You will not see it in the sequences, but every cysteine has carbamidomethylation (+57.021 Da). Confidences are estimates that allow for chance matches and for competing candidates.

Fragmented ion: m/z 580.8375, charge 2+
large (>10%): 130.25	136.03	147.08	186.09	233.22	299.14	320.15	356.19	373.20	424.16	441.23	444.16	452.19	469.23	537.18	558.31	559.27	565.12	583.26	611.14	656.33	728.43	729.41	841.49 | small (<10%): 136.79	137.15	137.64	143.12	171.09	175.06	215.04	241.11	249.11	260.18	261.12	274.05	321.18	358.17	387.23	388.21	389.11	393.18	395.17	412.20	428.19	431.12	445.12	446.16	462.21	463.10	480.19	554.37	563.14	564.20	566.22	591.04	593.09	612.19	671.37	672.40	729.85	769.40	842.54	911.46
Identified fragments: 147.08: y(1) +K | 260.18: y(2) +I | 373.20: y(3) +L | 558.31: y(5) +GQ | 671.37: y(6) +I | 728.43: y(7) +G | 841.49: y(8) +L | 320.15: b(3) +GDF | 356.19: y(3)-NH3 | 462.21: a(5) | 559.27: y(5) isotope | 729.41: y(7) isotope | 842.54: y(8) isotope
Proposed sequence: GDFLGIGQLIK
Confidence: 99%
Alternative assignments: none found
Formula: C54H89N13O15
Monoisotopic mass: 1159.6601 Da
Cleavages seen: 7 of 10
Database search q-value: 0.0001
Measured neutral mass: 1159.660 Da
Order taken from the database: G1-F3, G7-Q8

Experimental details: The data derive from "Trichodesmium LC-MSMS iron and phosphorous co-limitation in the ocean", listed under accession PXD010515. Species: Trichodesmium erythraeum IMS101. Experimental condition: strain: IMS101. The protein sample was treated with trypsin for digestion. Tandem mass spectra were obtained on Orbitrap Fusion. Low-resolution MS/MS; allow 0.5 m/z on fragment masses.